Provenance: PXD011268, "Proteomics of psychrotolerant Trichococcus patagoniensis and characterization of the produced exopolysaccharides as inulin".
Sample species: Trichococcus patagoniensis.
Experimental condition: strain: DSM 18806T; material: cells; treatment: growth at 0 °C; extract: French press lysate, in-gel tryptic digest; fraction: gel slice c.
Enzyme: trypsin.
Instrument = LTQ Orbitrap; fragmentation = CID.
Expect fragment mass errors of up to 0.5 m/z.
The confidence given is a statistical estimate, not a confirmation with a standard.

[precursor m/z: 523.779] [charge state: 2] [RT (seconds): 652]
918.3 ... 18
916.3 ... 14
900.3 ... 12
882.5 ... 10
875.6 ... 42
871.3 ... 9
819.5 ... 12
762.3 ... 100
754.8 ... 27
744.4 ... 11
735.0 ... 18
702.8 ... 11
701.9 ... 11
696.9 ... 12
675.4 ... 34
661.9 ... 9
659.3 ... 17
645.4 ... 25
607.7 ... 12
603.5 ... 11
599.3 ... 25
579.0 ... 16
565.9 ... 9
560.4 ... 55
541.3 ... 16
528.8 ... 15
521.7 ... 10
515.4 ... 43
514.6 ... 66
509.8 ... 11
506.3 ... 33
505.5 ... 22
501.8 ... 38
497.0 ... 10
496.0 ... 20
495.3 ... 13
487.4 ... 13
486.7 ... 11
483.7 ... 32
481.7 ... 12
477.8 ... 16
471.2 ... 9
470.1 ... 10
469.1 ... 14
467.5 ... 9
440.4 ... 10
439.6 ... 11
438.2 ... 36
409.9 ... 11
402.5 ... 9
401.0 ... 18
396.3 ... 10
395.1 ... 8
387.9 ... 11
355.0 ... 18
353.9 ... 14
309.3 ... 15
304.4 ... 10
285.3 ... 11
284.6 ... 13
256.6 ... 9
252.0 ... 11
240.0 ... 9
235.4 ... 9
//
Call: GNLSDGDLKK, near certain, 99%
Molecular formula: C43H75N13O17
Intensity explained: 32%
Bond coverage: 5 of 9
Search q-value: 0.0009
Protein: Beta-ketoacyl-[acyl-carrier-protein] synthase III (fabH, A0A2T5IKG6)
Species: Trichococcus patagoniensis
Precursor neutral mass: 1045.543 Da
Stretches of unproven order: G1-N2, G6-D7, L8-K10
Assigned peaks: y5+ 560.4, y6+ 675.4, y7+ 762.3, y8+ 875.6, y8++ 438.2, b3+ 285.3, b5+ 487.4, b7+ 659.3, b9-H2O+ 882.5, precursor-H2O++ 514.6